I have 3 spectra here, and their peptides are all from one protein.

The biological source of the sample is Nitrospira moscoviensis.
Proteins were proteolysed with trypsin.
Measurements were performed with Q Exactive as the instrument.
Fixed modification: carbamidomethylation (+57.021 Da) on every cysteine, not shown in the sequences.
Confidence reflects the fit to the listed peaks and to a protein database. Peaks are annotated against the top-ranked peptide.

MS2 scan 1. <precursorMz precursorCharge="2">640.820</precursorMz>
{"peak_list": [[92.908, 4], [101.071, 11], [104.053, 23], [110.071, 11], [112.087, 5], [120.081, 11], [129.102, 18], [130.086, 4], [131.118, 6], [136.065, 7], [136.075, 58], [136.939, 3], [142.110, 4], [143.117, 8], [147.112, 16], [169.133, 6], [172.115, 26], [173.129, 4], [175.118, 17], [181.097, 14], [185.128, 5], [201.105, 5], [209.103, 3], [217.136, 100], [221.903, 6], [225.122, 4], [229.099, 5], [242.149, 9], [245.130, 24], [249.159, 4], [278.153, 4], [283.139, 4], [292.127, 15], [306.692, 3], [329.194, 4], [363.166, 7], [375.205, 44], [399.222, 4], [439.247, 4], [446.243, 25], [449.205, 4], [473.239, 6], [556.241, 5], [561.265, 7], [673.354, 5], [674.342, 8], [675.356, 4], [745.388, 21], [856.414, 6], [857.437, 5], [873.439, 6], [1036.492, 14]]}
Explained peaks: y1 = 147.11 | y2 = 278.15 | y3 = 375.21 | y4 = 446.24 | y5 = 561.27 | y6 = 674.34 | y7 = 745.39 | y8 = 873.44 | b2 = 245.13 | y1-18 = 129.10 | y1-17 = 130.09 | y8-17 = 856.41 | a2 = 217.14 | internal-AL = 185.13 | internal-PM-28 = 201.11 | internal-PM = 229.10 | internal-YQ = 292.13 | internal-YQA = 363.17 | Q immonium = 101.07 | M immonium = 104.05 | Y immonium = 136.08
ID: MIYQALDAPMK (confidence 99%)

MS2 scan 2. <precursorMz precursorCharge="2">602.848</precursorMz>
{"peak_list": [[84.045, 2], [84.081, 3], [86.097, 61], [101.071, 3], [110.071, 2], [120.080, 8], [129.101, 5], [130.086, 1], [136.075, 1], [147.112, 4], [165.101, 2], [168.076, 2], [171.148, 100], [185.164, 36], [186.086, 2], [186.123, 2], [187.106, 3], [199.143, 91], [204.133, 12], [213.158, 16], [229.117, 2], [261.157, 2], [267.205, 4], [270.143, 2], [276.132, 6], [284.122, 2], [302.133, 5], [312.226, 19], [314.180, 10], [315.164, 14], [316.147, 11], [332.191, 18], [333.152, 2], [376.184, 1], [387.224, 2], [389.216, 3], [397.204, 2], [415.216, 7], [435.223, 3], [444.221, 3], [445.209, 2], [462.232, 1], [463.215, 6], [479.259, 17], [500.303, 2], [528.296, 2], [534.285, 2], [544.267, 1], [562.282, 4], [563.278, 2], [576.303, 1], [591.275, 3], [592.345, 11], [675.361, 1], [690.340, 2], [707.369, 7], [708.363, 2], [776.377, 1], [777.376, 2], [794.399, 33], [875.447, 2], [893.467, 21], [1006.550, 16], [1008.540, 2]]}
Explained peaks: y1 = 147.11 | y2 = 204.13 | y3 = 332.19 | y4 = 479.26 | y5 = 592.35 | y6 = 707.37 | y7 = 794.40 | y8 = 893.47 | y9 = 1006.55 | b2 = 199.14 | b3 = 312.23 | y1-18 = 129.10 | y1-17 = 130.09 | y2-18 = 186.12 | y2-17 = 187.11 | y3-18 = 314.18 | y3-17 = 315.16 | y4-17 = 462.23 | y6-17 = 690.34 | y7-17 = 777.38 | a2 = 171.15 | internal-VI-28 = 185.16 | internal-QG = 186.09 | internal-VI = 213.16 | internal-DL = 229.12 | internal-LF = 261.16 | internal-FQ = 276.13 | internal-VSD-18 = 284.12 | internal-VSD = 302.13 | internal-SDL = 316.15 | internal-FQG = 333.15 | internal-DLF = 376.18 | internal-LFQ = 389.22 | internal-IVSD = 415.22 | internal-SDLF = 463.22 | Q-17 immonium = 84.05 | K-17 immonium = 84.08 | L/I immonium = 86.10 | Q immonium = 101.07 | F immonium = 120.08
ID: VVIVSDLFQGK (confidence 99%)

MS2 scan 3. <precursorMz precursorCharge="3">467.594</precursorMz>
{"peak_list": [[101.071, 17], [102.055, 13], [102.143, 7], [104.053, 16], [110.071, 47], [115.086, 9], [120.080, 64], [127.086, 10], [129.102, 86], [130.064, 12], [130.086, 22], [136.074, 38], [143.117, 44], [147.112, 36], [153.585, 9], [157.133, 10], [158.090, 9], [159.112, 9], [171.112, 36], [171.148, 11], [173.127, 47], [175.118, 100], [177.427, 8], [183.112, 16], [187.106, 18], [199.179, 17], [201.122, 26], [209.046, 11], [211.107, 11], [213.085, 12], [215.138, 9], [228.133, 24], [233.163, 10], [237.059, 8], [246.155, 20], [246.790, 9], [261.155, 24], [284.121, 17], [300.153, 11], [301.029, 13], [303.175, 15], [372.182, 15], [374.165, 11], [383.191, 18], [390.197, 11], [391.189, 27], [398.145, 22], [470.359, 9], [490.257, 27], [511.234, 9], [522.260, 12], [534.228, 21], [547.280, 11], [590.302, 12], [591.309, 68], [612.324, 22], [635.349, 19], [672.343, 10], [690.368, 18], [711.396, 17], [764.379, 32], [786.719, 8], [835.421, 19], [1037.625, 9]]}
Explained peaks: y1 = 175.12 | y3 = 391.19 | y4 = 490.26 | y5 = 591.31 | y6 = 690.37 | b6 = 612.32 | b7 = 711.40 | y1-17 = 158.09 | y3-17 = 374.17 | internal-PDA = 284.12 | internal-PDAV = 383.19
ID: KSLPDAVVTVTDR (confidence 99%)

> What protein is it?
BolA-like protein (NITMOv2_4089, A0A0K2GHR8).

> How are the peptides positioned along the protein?
KSLPDAVVTVTDR (13-25), VVIVSDLFQGK (34-44), MIYQALDAPMK (52-62).

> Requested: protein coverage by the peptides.
Out of 79 residues, 35; that is 44%.